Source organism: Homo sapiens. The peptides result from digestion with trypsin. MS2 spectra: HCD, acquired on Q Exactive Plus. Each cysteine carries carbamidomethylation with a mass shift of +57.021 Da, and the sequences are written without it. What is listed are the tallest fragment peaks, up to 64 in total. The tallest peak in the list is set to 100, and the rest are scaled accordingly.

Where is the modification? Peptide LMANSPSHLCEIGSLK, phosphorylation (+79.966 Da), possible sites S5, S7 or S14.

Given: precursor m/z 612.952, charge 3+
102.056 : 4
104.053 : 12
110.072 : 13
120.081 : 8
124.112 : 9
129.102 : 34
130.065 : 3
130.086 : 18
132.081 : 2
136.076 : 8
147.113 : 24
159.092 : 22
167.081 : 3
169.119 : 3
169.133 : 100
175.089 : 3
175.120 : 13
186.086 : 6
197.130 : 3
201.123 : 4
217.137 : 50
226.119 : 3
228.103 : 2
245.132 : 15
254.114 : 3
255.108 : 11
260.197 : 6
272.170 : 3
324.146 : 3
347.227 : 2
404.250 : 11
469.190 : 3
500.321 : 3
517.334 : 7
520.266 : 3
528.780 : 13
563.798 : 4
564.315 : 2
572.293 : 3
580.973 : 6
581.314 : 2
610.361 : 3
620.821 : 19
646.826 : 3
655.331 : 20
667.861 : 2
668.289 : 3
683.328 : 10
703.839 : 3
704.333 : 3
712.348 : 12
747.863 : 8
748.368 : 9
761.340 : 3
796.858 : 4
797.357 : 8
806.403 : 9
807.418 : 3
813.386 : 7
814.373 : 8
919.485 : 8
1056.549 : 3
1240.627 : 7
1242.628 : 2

The modification is assigned to S5: LMANS(+79.97)PSHLCEIGSLK. The evidence from y10^2+ at 572.293, y11^2+ at 620.821 and y11 at 1240.627 fits S5 and not S7. The signal assigned to y4 at 404.250, y9^2+ at 528.780 and y11^2+ at 620.821 is compatible with S5 and not with S14.

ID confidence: 99%
Fragment annotation:
217.137: a2
129.102: y1-H2O
147.113: y1
655.331: y12-H3PO4^2+
620.821: y11^2+
130.086: y1-NH3
245.132: b2
528.780: y9^2+
110.072: imm(H)
104.053: imm(M)
712.348: y13-H3PO4^2+
404.250: y4
806.403: y7
748.368: y14-H3PO4^2+ iso1
919.485: y8
747.863: y14-H3PO4^2+
1240.627: y11
813.386: y15-H3PO4^2+
517.334: y5
260.197: y2
186.086: int. AN
102.056: imm(E)
796.858: y14^2+
201.123: int. SL
1056.549: y9
520.266: y9-NH3^2+
572.293: y10^2+
761.340: y13^2+
347.227: y3